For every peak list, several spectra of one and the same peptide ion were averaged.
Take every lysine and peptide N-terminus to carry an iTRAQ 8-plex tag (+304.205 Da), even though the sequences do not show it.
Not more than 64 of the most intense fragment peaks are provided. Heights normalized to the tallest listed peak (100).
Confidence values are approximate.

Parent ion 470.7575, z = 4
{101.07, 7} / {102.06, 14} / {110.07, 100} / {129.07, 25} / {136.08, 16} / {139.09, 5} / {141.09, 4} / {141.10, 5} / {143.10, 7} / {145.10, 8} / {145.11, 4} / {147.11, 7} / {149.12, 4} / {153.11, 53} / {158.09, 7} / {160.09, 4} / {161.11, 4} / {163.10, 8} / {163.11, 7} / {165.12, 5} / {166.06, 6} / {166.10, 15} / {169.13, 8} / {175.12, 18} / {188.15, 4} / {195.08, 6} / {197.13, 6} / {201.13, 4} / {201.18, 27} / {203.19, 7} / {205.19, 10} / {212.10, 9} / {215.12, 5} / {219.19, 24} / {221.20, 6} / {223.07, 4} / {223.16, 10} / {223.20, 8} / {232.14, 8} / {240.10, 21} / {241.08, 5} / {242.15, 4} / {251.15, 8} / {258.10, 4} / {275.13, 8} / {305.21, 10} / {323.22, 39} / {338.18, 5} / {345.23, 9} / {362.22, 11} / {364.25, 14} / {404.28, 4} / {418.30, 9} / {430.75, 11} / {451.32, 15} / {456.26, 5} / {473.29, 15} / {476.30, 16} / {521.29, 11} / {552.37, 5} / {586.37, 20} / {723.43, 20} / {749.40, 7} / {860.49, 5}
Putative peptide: Q(-17.03)QESFIHHIQIGR (prob. 0.99)
PTMs: cyclisation to pyroglutamate on Q1 | Formula: C77[13C]7H130N25[15N]O23 | Calculated monoisotopic mass: 1879.0007 Da | Bonds covered: 7 of 12 | Protein: Uncharacterized metal-dependent hydrolase YcfH (ycfH, P0AFQ7) | Location: 109-121 | Organism: Escherichia coli | Order not shown by the fragments: Q1-I6
Annotated peaks: 175.12: y1 +R, 232.14: y2 +G, 345.23: y3 +I, 473.29: y4 +Q, 586.37: y5 +I, 723.43: y6 +H, 362.22: y6 2+, 860.49: y7 +H, 430.75: y7 2+, 158.09: y1-NH3, 215.12: y2-NH3, 456.26: y4-NH3, 101.07: imm. Q, 102.06: imm. E, 110.07: imm. H, 305.21: cleaved tag

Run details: The sample material stems from Escherichia coli. Fragmentation was done with HCD.